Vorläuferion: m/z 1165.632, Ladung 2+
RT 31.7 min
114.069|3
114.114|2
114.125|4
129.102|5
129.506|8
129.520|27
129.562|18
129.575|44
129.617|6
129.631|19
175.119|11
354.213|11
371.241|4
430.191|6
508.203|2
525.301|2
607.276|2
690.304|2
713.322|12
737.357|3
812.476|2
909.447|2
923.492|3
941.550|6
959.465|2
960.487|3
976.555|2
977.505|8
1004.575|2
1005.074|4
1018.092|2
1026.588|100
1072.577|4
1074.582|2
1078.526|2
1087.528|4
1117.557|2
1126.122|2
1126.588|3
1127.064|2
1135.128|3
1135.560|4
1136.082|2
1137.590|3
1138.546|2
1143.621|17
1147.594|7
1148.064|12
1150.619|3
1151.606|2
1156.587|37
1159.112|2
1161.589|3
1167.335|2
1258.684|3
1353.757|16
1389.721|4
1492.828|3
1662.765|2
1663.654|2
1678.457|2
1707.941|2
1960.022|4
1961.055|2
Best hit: YDTGAVTLRPAIMPATTSLPVR, good, 85% or something unlisted, speculative, 15%
Modifications: none | Theoretical neutral mass: 2329.2464 Da | Share of listed intensity explained: 38% | Backbone bonds with an ion: 8 of 21 | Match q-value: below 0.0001 | Taxon: Akkermansia muciniphila | Order taken from the database: Y1-D2, T3-A5, T7-R9, P10-I12, P14-L19, P20-V21
Marked peaks: y20++ = 1026.588, y13 = 1353.757, y1 = 175.119, y3-NH3 = 354.213, b9 = 977.505, y9 = 941.550, y3 = 371.241, y10 = 1072.577, b13 = 1389.721, b19 = 1960.022, b9-NH3 = 960.487, y14-NH3 = 1492.828, b12 = 1258.684, b5 = 508.203, b6 = 607.276, b7-H2O = 690.304

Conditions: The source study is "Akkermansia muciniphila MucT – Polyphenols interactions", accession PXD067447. The sample under study is from Akkermansia muciniphila ATCC BAA-835. Enzyme: trypsin. How were the spectra acquired? On Orbitrap Exploris 480, using HCD.